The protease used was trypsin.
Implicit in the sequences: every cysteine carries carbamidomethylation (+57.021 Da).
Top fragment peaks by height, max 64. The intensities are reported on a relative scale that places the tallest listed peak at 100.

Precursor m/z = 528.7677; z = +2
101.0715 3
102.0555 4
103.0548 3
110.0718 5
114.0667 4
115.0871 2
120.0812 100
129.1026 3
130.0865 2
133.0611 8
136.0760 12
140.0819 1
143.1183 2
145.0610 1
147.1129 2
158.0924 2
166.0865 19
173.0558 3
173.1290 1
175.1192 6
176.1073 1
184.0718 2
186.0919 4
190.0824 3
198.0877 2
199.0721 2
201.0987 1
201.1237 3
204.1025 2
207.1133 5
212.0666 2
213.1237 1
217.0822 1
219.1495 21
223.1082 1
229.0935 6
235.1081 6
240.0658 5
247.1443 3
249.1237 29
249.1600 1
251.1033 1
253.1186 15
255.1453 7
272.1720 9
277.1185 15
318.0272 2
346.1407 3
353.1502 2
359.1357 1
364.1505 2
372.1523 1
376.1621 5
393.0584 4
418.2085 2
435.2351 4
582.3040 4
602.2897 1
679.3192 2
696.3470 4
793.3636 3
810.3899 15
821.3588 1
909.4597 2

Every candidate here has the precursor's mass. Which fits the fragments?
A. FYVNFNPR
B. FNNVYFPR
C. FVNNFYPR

Answer: C

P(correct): 99%
Ion assignments: [(175.12, "y1"), (272.17, "y2"), (435.24, "y3"), (582.30, "y4"), (696.35, "y5"), (810.39, "y6"), (909.46, "y7"), (247.14, "b2"), (158.09, "y1-NH3"), (255.15, "y2-NH3"), (418.21, "y3-NH3"), (679.32, "y5-NH3"), (793.36, "y6-NH3"), (219.15, "a2"), (201.10, "int NN-CO"), (229.09, "int NN"), (376.16, "int NNF"), (120.08, "imm. F"), (136.08, "imm. Y")]